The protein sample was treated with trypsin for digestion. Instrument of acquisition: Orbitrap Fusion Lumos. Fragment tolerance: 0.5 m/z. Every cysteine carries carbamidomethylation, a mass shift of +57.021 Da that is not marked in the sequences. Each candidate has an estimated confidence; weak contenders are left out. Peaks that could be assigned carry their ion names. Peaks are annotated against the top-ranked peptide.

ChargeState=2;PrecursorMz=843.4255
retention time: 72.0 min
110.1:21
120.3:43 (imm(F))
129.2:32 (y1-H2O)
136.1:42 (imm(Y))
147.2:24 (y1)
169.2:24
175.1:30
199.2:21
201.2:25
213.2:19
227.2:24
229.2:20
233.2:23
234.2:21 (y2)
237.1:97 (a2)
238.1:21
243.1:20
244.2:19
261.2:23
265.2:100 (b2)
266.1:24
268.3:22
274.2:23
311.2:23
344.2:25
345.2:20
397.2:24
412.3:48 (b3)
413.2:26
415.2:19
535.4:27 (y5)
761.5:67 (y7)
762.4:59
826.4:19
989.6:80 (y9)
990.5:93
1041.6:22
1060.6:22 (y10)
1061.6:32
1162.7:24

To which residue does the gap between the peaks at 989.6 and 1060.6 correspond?
Gap: 71.0 | Match: alanine (A) | Residue mass: 71.0

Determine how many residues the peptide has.
15 residues in total.

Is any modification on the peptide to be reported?
No, there is none to report.

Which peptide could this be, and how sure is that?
{"TYFLTAPMPESTLSK": "99%"}

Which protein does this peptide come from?
Putative virion structural protein 2 (SPN3US_0048, G5DEE1), residues 410 to 424.

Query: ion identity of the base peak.
Peak at m/z 265.2, assigned b2: the first 2 residues (TY), charge 1+.

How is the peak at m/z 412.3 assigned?
The peak at m/z 412.3 is the ion b3, which here means the first 3 residues (TYF), charge 1+.

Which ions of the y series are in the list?
y1, y2, y5, y7, y9 and y10.